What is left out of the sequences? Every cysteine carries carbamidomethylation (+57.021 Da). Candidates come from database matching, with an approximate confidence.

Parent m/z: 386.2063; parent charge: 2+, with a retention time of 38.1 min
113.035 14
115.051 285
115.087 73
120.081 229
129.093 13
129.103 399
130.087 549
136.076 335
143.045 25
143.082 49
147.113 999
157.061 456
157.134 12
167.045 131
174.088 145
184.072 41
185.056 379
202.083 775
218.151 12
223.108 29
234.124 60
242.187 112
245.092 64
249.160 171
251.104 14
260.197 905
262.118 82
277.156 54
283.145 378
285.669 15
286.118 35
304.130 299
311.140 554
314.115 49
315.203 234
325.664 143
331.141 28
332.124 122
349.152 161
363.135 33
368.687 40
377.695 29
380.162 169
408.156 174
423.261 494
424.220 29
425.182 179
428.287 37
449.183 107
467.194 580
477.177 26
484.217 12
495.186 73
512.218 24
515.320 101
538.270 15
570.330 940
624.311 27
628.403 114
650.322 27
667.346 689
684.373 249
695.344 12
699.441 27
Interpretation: SNFYIK [98%]
Modifications: none
Elemental formula: C37H54N8O10
Mass error: +2.3 ppm
Matched intensity: 71%
Observed mass: 770.398 Da
Residues whose order the peaks leave open: none
Peak assignments:
113.035 14 ?
115.051 285 ?
115.087 73 ?
120.081 229 imm F
129.093 13 ?
129.103 399 y1-H2O
130.087 549 y1-NH3
136.076 335 imm Y
143.045 25 ?
143.082 49 ?
147.113 999 y1
157.061 456 ?
157.134 12 ?
167.045 131 ?
174.088 145 a2
184.072 41 b2-H2O
185.056 379 b2-NH3
202.083 775 b2
218.151 12 ?
223.108 29 ?
234.124 60 internal NF-CO
242.187 112 y2-H2O
245.092 64 ?
249.160 171 ?
251.104 14 ?
260.197 905 y2
262.118 82 internal NF
277.156 54 y4-NH3^2
283.145 378 internal FY-CO
285.669 15 y4^2
286.118 35 ?
304.130 299 ?
311.140 554 internal FY
314.115 49 ?
315.203 234 ?
325.664 143 ?
331.141 28 b3-H2O
332.124 122 b3-NH3
349.152 161 b3
363.135 33 ?
368.687 40 ?
377.695 29 prec-NH3^2
380.162 169 ?
408.156 174 ?
423.261 494 y3
424.220 29 ?
425.182 179 internal NFY
428.287 37 ?
449.183 107 ?
467.194 580 ?
477.177 26 ?
484.217 12 a4
495.186 73 b4-NH3
512.218 24 b4
515.320 101 ?
538.270 15 internal NFYI
570.330 940 y4
624.311 27 ?
628.403 114 ?
650.322 27 ?
667.346 689 y5-NH3
684.373 249 y5
695.344 12 ?
699.441 27 ?
Further peaks fit a co-eluting peptide: AALSLPAK/2 at m/z 385.74, with b2 143.082, y2 218.151, y3 315.203, y4 428.287, y5 515.320, y6 628.403, y7 699.441

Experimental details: Sampled organism(s): Homo sapiens. The protease here was trypsin. Fragmentation mode: HCD.